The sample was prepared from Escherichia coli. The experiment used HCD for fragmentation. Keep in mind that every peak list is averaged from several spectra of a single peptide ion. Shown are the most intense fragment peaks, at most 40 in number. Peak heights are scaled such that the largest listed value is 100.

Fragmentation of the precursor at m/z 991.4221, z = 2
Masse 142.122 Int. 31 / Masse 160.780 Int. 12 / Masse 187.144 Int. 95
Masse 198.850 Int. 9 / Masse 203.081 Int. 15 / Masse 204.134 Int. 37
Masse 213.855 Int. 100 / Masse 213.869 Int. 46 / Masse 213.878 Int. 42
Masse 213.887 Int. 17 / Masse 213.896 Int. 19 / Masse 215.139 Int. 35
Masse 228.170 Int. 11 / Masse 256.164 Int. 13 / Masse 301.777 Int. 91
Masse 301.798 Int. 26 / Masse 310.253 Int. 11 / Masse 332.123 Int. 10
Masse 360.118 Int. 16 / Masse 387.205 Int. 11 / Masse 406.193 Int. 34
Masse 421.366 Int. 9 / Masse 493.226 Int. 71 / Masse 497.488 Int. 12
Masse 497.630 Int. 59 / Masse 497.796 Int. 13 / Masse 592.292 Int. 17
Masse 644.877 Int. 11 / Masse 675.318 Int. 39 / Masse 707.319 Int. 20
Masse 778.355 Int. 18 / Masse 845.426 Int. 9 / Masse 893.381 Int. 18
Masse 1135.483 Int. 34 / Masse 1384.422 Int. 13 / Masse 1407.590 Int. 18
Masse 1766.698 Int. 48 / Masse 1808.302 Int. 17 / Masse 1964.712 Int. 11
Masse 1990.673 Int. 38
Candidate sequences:
1) ITW(no2)EGSQNQDADVSSDGK, probability 99%
Mods: nitration on W3 | Elemental formula: C79H120N24O36 | Monoisotopic mass: 1980.8297 Da | Cleavages seen: 10 of 17 | Protein: Tol-Pal system protein TolB (tolB, P0A855) | Position in protein: 327-344 | Order taken from the database: I1-T2, W3-E4, G5-Q7, N8-Q9, S15-D16, G17-K18
Peak annotations: 204.134 is y2; 406.193 is y4; 493.226 is y5; 592.292 is y6; 707.319 is y7; 778.355 is y8; 893.381 is y9; 1135.483 is y11; 1407.590 is y14; 215.139 is b2; 187.144 is a2